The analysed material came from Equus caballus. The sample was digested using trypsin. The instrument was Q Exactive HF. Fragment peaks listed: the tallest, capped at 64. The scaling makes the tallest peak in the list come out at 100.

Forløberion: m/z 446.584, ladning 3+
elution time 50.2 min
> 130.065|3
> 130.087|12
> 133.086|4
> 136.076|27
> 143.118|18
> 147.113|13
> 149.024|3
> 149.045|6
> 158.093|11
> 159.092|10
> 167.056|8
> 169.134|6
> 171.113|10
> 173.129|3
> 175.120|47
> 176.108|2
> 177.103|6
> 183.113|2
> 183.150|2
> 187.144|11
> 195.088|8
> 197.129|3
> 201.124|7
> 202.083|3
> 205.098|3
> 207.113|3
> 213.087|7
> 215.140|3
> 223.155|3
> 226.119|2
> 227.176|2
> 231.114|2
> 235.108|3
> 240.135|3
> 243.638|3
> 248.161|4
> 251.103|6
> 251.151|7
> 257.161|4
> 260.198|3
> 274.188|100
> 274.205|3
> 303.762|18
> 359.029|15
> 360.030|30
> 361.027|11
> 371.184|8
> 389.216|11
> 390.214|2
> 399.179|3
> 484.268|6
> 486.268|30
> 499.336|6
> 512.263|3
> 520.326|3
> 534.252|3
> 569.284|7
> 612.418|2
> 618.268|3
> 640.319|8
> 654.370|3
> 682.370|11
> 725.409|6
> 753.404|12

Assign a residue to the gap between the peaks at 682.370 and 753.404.
The separation is 71.034, consistent with alanine (A) at residue mass 71.037.

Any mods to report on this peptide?
No modification to report.

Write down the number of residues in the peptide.
Length: 13 residues.

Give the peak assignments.
- y1, 175.120
- y2, 274.188
- y3, 389.216
- y4, 486.268
- y4(2+), 243.638
- b2, 205.098
- b4, 399.179
- b5, 512.263
- b6, 569.284
- b7, 682.370
- b8, 753.404
- y1-NH3, 158.093
- y2-NH3, 257.161
- a2, 177.103
- a4, 371.184
- a5, 484.268
- a7, 654.370
- a8, 725.409
- int. IG-CO, 143.118
- int. VP-CO, 169.134
- int. IG, 171.113
- int. GH, 195.088
- int. VP, 197.129
- int. PD, 213.087
- int. HI-CO, 223.155
- int. HI, 251.151

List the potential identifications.
GFGHIGIAVPDVR
Estimated probability: 99%

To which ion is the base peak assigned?
Peak at m/z 274.188, assigned y2: the last 2 residues (VR), charge 1+.

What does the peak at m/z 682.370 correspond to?
m/z 682.370 represents b7, namely the first 7 residues (GFGHIGI), charge 1+.

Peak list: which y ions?
y1, y2, y3 and y4.

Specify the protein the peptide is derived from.
Lactoylglutathione lyase (GLO1, A0A9L0SIU8), residues 132 to 144.